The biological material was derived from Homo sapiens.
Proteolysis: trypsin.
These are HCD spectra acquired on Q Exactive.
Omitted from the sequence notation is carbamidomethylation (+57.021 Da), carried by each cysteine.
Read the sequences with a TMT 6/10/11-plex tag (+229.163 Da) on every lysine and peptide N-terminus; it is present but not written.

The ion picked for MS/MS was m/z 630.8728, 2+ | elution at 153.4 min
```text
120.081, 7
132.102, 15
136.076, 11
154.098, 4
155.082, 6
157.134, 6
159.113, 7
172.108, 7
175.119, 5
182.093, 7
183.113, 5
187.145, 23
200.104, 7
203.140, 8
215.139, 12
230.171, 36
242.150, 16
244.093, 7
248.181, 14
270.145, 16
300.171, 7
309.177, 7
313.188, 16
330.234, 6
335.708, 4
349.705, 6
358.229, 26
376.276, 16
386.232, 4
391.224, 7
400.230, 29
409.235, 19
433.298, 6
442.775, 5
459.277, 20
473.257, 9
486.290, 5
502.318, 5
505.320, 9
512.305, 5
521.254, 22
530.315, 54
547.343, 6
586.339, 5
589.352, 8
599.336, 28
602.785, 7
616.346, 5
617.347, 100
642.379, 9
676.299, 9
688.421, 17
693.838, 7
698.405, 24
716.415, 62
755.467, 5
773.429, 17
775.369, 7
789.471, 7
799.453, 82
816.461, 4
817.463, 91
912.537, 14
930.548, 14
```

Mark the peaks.
132.102 y1; 203.140 y2; 358.229 b1; 459.277 b2; 530.315 b3; 617.347 b4; 716.415 b5; 817.463 b6; 930.548 b7; 313.188 y3-H2O; 512.305 b3-H2O; 599.336 b4-H2O; 698.405 b5-H2O; 799.453 b6-H2O; 912.537 b7-H2O; 330.234 a1; 502.318 a3; 589.352 a4; 688.421 a5; 789.471 a6; 172.108 int. QA-CO; 187.145 int. TL-CO; 200.104 int. QA; 215.139 int. TL; 242.150 int. LQ; 230.171 tag ion

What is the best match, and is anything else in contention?
QTASVTLQAI
Assignment confidence: almost certain, 99%

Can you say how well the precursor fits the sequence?
From the calculated m/z, 630.8717, an error of +1.8 ppm follows.

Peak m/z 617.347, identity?
Ion: b4. m/z: 617.347. Corresponds to the first 4 residues (QTAS), charge 1+.

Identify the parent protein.
MICOS complex subunit MIC60 (IMMT, Q16891), residues 230 to 239.

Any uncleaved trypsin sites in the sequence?
None.